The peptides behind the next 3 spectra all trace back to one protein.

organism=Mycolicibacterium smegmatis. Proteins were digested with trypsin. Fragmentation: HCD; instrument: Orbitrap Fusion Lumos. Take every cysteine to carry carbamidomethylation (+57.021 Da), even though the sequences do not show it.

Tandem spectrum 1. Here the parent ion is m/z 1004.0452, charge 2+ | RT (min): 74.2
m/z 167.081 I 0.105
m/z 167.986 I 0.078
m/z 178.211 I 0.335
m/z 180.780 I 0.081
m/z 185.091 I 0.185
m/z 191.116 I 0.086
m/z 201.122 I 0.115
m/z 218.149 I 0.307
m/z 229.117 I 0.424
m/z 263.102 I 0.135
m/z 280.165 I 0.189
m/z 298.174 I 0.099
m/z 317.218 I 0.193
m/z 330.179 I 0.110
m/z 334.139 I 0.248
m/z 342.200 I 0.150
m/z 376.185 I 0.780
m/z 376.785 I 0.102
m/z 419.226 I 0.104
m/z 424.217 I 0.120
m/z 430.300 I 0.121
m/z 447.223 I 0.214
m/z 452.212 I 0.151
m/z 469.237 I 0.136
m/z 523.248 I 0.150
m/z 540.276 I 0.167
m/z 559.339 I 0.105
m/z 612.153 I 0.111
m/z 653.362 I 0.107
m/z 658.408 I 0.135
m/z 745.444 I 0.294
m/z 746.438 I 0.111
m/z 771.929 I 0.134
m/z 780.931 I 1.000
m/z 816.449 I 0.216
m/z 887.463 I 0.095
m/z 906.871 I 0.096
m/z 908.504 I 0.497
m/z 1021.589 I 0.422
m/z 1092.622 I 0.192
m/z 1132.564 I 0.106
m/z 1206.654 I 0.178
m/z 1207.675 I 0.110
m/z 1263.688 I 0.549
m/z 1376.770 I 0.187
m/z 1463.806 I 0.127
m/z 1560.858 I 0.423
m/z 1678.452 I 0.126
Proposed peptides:
* LDFAPSLGNALYSVELVAK: 0.99
Marked peaks: y(15)++ 780.93, b(3) 376.19, y(12) 1263.69, y(8) 908.50, b(2) 229.12, y(15) 1560.86, y(9) 1021.59, y(2) 218.15, y(7) 745.44, internal-DFA 334.14, y(16)++ 816.45, b(4) 447.22, y(3) 317.22, y(10) 1092.62, internal-PSL-H2O 280.17, y(13) 1376.77, internal-PS 185.09, internal-PSLGNA 540.28, internal-VEL 342.20, internal-PSLGN 469.24, y(6) 658.41, internal-DF 263.10, y(15)-H2O++ 771.93, y(14) 1463.81, y(4) 430.30, a(2) 201.12, y(5) 559.34, internal-PS-H2O 167.08, a(4) 419.23, internal-PSL 298.17

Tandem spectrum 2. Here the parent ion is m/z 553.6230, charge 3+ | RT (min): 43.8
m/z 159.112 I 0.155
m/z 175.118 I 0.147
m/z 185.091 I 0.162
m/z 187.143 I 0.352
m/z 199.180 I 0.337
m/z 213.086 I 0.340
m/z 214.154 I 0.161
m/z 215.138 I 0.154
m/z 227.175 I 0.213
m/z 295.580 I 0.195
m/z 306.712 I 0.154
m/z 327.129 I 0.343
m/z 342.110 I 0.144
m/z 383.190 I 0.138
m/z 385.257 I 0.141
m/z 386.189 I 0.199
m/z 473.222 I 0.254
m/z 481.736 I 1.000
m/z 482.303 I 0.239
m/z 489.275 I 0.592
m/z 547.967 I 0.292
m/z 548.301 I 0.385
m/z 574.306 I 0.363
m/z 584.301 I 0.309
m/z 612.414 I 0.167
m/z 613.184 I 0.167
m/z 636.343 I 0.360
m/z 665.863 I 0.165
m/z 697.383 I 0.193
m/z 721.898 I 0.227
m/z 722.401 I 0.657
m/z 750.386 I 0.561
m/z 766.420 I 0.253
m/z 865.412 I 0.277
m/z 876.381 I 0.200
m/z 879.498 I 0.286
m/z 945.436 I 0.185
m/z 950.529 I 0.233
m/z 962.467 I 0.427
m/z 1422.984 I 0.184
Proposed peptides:
* LAQDVGIPDNFSQVR: 0.99
Marked peaks: y(8)++ 481.74, y(4) 489.28, y(6) 750.39, y(8) 962.47, y(5) 636.34, internal-PDN 327.13, b(6) 584.30, y(7) 865.41, y(8)-NH3++ 473.22, b(7) 697.38, y(8)-NH3 945.44, y(1) 175.12, internal-GIPD 383.19

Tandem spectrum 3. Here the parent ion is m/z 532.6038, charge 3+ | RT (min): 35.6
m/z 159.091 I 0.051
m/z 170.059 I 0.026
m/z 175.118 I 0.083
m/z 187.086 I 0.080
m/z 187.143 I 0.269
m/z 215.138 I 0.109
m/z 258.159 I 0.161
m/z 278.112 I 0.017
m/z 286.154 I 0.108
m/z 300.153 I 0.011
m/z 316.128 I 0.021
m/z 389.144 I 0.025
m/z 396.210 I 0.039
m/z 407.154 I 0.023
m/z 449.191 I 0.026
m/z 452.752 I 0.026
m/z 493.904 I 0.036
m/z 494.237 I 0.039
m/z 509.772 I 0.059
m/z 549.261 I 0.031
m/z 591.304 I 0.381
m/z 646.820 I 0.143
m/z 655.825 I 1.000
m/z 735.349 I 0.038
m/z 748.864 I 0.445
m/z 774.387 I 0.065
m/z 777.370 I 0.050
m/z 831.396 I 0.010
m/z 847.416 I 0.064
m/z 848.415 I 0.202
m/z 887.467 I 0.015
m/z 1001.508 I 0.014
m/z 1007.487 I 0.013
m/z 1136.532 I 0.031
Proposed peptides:
* VWEYNLPARYER: 0.99
Marked peaks: y(10)++ 655.83, y(11)++ 748.86, y(9)++ 591.30, a(2) 258.16, b(10)++ 646.82, b(2) 286.15, y(1) 175.12, y(6)-NH3 774.39, y(8)++ 509.77, W immonium 159.09, y(6)++ 396.21, y(7)++ 452.75, internal-EYN-H2O 389.14, internal-EYN 407.15, internal-WE 316.13, internal-YN 278.11, y(7)-NH3 887.47, y(8)-NH3 1001.51

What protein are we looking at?
Methanol:N,N-dimethyl-4-nitrosoaniline oxidoreductase (MSMEI_6081, I7GAD7).

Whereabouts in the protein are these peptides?
LDFAPSLGNALYSVELVAK (221-239), VWEYNLPARYER (302-313), LAQDVGIPDNFSQVR (344-358).

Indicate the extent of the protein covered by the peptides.
covered=46; length=423 residues; coverage=11%